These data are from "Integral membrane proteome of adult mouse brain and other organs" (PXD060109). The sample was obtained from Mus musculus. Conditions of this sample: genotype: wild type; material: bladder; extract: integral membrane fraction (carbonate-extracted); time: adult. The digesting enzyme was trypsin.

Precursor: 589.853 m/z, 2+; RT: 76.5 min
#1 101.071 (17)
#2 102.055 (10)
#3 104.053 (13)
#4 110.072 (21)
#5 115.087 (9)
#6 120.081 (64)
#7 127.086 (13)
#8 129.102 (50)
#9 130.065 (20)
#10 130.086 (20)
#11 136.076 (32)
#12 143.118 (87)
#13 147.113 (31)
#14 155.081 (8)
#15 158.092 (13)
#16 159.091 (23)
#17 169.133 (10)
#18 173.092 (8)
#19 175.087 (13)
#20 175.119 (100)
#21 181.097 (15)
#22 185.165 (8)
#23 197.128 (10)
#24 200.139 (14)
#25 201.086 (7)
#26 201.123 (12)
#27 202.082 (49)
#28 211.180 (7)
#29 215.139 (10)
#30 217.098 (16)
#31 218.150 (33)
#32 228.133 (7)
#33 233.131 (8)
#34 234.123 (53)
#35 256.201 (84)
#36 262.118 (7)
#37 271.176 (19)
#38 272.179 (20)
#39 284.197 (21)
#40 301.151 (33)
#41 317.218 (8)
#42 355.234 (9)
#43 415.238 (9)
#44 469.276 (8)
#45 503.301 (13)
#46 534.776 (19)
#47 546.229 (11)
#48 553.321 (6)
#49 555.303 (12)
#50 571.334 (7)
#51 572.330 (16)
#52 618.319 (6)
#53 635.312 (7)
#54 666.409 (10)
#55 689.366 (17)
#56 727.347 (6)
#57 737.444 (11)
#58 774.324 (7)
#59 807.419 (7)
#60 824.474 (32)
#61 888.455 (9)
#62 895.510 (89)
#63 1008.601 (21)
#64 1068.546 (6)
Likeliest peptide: (cam)-LLASALQIHR, probability 75%; another sequence or form, probability 25%
Precursor neutral mass: 1177.691 Da
Matched peaks: 175.119 (y1); 895.510 (y8); 143.118 (a1); 256.201 (a2); 824.474 (y7); 1008.601 (y9); 284.197 (b2); 110.072 (Imm-H); 101.071 (Imm-Q); 158.092 (y1-NH3); 737.444 (y6); 666.409 (y5); 355.234 (b3); 553.321 (y4)